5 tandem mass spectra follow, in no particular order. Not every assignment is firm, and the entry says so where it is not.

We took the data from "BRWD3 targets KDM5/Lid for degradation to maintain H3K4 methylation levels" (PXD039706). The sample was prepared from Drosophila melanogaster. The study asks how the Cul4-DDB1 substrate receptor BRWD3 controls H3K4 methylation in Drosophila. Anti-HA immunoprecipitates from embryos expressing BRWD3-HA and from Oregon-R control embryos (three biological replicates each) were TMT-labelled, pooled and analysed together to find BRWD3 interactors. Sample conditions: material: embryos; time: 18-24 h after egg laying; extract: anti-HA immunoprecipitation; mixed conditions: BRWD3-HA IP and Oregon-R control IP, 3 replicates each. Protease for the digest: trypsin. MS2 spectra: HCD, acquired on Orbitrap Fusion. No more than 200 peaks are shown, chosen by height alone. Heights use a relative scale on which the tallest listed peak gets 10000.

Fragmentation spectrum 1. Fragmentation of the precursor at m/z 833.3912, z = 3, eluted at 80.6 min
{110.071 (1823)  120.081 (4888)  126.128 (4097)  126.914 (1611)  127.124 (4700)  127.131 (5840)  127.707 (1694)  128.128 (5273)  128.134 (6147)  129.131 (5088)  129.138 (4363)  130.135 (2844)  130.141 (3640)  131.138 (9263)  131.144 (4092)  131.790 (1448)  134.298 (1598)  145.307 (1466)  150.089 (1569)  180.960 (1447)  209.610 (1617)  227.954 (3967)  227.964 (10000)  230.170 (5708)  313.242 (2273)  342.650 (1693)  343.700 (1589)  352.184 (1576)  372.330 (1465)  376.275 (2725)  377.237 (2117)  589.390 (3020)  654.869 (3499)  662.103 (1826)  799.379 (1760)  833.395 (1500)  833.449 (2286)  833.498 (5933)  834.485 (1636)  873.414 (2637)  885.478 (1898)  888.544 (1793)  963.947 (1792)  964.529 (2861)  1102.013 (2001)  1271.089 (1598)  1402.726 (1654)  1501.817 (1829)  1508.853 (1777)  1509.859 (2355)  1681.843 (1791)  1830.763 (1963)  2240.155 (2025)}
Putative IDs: unidentified
Neutral mass: 2497.152 Da

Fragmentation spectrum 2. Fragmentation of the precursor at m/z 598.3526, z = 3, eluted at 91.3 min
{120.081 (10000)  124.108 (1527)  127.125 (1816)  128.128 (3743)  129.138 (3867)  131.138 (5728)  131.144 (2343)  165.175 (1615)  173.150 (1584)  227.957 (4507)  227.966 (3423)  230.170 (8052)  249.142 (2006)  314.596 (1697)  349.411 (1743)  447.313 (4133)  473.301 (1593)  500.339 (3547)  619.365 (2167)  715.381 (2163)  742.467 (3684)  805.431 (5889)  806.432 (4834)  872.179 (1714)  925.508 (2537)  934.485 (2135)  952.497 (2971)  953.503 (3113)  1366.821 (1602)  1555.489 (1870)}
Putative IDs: no peptide assigned
Neutral mass: 1792.036 Da

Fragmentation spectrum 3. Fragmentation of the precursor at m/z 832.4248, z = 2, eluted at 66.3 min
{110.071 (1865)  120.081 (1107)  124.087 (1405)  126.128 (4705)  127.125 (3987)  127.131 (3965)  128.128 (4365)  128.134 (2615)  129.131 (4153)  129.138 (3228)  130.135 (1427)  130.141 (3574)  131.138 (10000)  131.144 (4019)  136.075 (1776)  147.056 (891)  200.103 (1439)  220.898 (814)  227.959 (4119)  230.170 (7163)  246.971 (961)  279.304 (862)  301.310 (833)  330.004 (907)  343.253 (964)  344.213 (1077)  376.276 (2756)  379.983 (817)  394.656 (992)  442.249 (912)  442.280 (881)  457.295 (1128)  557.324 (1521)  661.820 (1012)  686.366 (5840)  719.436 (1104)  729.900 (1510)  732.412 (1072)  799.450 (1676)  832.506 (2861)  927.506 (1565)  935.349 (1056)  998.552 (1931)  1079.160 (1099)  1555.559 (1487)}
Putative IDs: unknown
Neutral mass: 1662.835 Da

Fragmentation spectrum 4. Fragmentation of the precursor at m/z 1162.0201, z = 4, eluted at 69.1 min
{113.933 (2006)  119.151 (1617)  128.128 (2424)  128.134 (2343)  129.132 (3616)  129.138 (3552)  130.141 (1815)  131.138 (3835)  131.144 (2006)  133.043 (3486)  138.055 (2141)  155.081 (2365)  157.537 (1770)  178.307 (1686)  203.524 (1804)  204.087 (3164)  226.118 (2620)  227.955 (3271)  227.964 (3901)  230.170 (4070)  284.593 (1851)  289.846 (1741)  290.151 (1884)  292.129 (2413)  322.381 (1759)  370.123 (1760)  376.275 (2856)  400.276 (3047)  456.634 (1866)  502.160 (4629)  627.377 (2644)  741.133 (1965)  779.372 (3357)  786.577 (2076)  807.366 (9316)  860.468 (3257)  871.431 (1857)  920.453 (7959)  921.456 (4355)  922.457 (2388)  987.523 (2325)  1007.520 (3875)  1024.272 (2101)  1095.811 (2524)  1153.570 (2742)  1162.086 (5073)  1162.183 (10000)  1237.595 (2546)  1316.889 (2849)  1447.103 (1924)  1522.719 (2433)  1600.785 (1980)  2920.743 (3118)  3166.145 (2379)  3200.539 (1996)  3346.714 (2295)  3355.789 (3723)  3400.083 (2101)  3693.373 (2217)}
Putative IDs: not identified
Neutral mass: 4644.051 Da

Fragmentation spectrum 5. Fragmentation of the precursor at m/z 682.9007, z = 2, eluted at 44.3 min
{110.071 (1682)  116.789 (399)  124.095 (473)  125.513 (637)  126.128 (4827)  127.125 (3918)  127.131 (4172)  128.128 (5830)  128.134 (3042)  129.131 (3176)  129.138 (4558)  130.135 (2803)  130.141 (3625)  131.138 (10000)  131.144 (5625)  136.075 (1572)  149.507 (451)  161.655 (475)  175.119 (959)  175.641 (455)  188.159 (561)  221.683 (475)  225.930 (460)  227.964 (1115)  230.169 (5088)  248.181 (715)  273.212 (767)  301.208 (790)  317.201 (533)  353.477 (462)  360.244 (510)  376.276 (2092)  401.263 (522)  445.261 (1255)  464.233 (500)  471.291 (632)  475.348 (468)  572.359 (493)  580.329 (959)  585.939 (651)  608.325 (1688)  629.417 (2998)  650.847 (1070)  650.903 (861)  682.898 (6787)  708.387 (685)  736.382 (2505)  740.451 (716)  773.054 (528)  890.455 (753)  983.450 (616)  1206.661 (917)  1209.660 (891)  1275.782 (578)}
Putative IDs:
* [TMT6plex]-SAGYQPGVK[TMT6plex] (0.90)
Source protein: Hillarin (Hil, Q0E908)
Neutral mass: 1363.787 Da
Labelled peaks: 131.138 -> reporter | 682.898 -> precursor²⁺ | 128.128 -> reporter | 131.144 -> reporter | 230.169 -> tag ion | 126.128 -> reporter | 129.138 -> reporter | 127.131 -> reporter | 127.125 -> reporter | 130.141 -> reporter | 129.131 -> reporter | 128.134 -> reporter | 629.417 -> y_4 | 130.135 -> reporter | 736.382 -> b_5 | 376.276 -> y_1 | 608.325 -> b_4 | 136.075 -> Y immonium | 445.261 -> b_3 | 580.329 -> a_4 | 890.455 -> b_7 | 740.451 -> y_5-NH3 | 708.387 -> a_5 | 317.201 -> b_1 | 360.244 -> a_2 | 475.348 -> y_2